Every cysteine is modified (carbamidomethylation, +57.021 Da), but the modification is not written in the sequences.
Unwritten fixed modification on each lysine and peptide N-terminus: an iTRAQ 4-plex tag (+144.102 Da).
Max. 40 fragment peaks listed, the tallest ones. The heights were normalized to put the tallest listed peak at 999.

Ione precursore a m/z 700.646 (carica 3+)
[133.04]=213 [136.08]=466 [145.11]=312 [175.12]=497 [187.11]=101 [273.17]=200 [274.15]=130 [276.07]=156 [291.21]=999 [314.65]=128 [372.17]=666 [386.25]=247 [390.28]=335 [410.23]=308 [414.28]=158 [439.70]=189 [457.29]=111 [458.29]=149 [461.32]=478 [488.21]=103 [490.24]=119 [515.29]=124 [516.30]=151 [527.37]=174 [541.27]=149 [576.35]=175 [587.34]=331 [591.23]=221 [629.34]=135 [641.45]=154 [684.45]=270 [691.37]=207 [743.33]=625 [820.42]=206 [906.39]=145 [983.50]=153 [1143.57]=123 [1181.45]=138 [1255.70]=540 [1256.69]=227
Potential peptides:
1) QHMSDYCDVEDDAVK	99%
Mods: only the fixed ones | Share of listed intensity explained: 59% | Cleavages seen: 13 of 14 | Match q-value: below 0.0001 | From protein: Thioredoxin domain-containing protein 3 (Nme8, Q715T0) | Position in protein: 278-292 | Organism: Mus musculus | Order not fixed by the main ion series: C7-D8
Ions assigned:
133.04 → imm. C(cam)
136.08 → imm. Y
145.11 → whole tag
273.17 → b1
276.07 → internal CD
291.21 → y1
314.65 → b4^2
372.17 → b5^2
390.28 → y2
410.23 → b2
461.32 → y3
541.27 → b3
576.35 → y4
591.23 → b8^2
691.37 → y5
743.33 → b5
820.42 → y6
906.39 → b6
1181.45 → b8

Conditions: Sample source (organism): Mus musculus. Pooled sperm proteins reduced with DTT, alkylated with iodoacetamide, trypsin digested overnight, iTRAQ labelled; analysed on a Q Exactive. Recorded for this sample: material: sperm; itraq mix: Cmtm4 knockout and wild type. The proteins had been digested by trypsin. Instrument of acquisition: Q Exactive.